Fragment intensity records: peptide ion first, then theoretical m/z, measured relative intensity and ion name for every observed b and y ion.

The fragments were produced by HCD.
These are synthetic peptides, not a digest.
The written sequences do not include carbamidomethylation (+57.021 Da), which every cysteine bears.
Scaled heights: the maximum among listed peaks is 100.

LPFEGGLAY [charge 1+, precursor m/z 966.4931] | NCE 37
{182.081, 14} "y1+"
{211.144, 100} "b2+"
{253.118, 21} "y2+"
{358.213, 38} "b3+"
{487.255, 37} "b4+"
{544.277, 7} "b5+"
{601.298, 55} "b6+"
{714.382, 6} "b7+"
{785.419, 1} "b8+"
{853.409, 4} "y8+"

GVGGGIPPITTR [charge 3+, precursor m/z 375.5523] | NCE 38
{157.097, 16} "b2+"
{175.119, 100} "y1+"
{276.167, 4} "y2+"
{294.179, 20} "y5++"
{328.162, 8} "b5+"
{342.706, 7} "y6++"
{377.214, 30} "y3+"
{441.246, 8} "b6+"
{490.298, 16} "y4+"
{587.351, 43} "y5+"
{684.404, 18} "y6+"

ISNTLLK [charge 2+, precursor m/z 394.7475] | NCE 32
{147.113, 49} "y1+"
{201.123, 100} "b2+"
{588.372, 22} "y5+"
{675.404, 91} "y6+"

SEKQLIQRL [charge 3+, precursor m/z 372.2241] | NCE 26
{132.102, 4} "y1+"
{208.634, 1} "y3++"
{217.082, 5} "b2+"
{237.121, 1} "b4++"
{265.176, 2} "y4++"
{288.203, 5} "y2+"
{293.663, 1} "b5++"
{345.177, 6} "b3+"
{416.262, 100} "y3+"
{449.795, 11} "y7++"
{473.235, 20} "b4+"
{492.285, 1} "b8++"
{514.317, 3} "y8++"
{529.346, 32} "y4+"
{586.320, 26} "b5+"
{642.430, 8} "y5+"
{699.404, 1} "b6+"
{770.488, 6} "y6+"

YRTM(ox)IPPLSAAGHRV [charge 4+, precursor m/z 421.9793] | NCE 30
{118.086, 3} "y1+"
{206.127, 3} "y3++"
{211.113, 1} "b3++"
{233.130, 14} "y7+++"
{234.638, 3} "y4++"
{270.156, 3} "y5++"
{274.187, 2} "y2+"
{284.631, 14} "b4++"
{303.175, 2} "y9+++"
{305.675, 2} "y6++"
{320.172, 4} "b2+"
{335.526, 20} "y10+++"
{341.173, 2} "b5++"
{349.191, 6} "y7++"
{389.699, 3} "b6++"
{405.733, 5} "y8++"
{411.246, 5} "y3+"
{421.219, 13} "b3+"
{454.259, 46} "y9++"
{468.268, 17} "y4+"
{494.768, 3} "b8++"
{502.785, 100} "y10++"
{539.305, 16} "y5+"
{568.255, 49} "b4+"
{610.342, 11} "y6+"
{681.339, 19} "b5+"
{697.374, 41} "y7+"
{810.458, 14} "y8+"
{907.511, 13} "y9+"

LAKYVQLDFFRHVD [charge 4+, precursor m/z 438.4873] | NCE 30
{134.045, 15} "y1+"
{185.128, 12} "b2+"
{233.113, 31} "y2+"
{313.223, 6} "b3+"
{370.172, 11} "y3+"
{410.709, 62} "y6++"
{468.222, 26} "y7++"
{476.287, 15} "b4+"
{522.940, 28} "y12+++"
{524.764, 45} "y8++"
{526.273, 25} "y4+"
{546.619, 43} "y13+++"
{575.355, 13} "b5+"
{588.793, 36} "y9++"
{638.328, 41} "y10++"
{673.342, 44} "y5+"
{691.385, 8} "b11++"
{719.859, 100} "y11++"
{783.907, 6} "y12++"
{820.410, 49} "y6+"
{935.437, 63} "y7+"
{1048.521, 36} "y8+"
{1176.580, 20} "y9+"

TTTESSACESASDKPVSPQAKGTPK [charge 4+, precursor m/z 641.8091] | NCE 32
{147.113, 22} "y1+"
{203.103, 100} "b2+"
{244.166, 39} "y2+"
{413.743, 36} "y8++"
{457.259, 17} "y9++"
{530.330, 14} "y5+"
{555.319, 14} "y11++"
{720.396, 16} "y14++"
{755.915, 16} "y15++"
{799.431, 31} "y16++"
{826.478, 25} "y8+"
{863.952, 19} "y17++"
{913.510, 18} "y9+"
{943.967, 36} "y18++"
{979.486, 13} "y19++"
{1066.518, 20} "y21++"
{1109.631, 40} "y11+"

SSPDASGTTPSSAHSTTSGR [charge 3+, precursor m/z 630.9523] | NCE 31
{175.071, 23} "b2+"
{373.183, 15} "y7++"
{420.220, 9} "y4+"
{458.188, 8} "b5+"
{521.268, 9} "y5+"
{544.260, 94} "y11++"
{594.784, 45} "y12++"
{608.300, 37} "y6+"
{645.308, 15} "y13++"
{673.818, 77} "y14++"
{717.334, 100} "y15++"
{745.359, 19} "y7+"
{752.853, 81} "y16++"
{810.366, 77} "y17++"
{858.893, 44} "y18++"
{1087.513, 56} "y11+"